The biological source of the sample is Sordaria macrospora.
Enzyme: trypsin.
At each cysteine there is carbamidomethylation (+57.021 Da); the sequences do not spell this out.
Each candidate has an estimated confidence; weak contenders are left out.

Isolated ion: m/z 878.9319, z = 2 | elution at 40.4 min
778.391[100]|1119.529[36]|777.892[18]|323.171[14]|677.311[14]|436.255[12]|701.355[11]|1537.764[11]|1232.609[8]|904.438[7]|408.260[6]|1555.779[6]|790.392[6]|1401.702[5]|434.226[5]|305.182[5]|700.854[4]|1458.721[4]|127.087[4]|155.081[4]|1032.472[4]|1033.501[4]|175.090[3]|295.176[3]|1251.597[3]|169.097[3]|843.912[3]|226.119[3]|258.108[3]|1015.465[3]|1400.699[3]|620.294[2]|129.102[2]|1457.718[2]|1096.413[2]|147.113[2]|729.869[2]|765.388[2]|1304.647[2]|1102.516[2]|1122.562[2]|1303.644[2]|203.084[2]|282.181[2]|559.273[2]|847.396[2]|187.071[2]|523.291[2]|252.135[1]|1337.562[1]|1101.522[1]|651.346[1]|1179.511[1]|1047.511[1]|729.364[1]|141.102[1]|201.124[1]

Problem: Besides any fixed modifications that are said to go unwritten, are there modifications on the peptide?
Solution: None to report.

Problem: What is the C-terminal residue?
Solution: The residue is lysine (K).

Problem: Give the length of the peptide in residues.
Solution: Length: 18 residues.

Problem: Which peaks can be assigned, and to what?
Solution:
1119.529: y11
777.892: y16 2+
323.171: PGPA internal
677.311: y7
436.255: PGPAI internal
1232.609: y12
904.438: y9
790.392: y8
434.226: y4
305.182: y3
700.854: y14 2+
175.090: a2
226.119: GPA internal
1015.465: y10-NH3
1400.699: y14
620.294: y6
129.102: y1-H2O
1457.718: y15
147.113: y1
1304.647: y13 isotope
1303.644: y13
203.084: b2
282.181: PAI internal
523.291: PGPAIS internal
252.135: PGP internal
1101.522: y11-H2O
729.364: y15 2+

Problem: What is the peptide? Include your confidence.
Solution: AMPGPAISQNIGGEEGTK (confidence 0.99)

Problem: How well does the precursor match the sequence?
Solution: The calculated value is m/z 878.9304, and the resulting error is +1.8 ppm.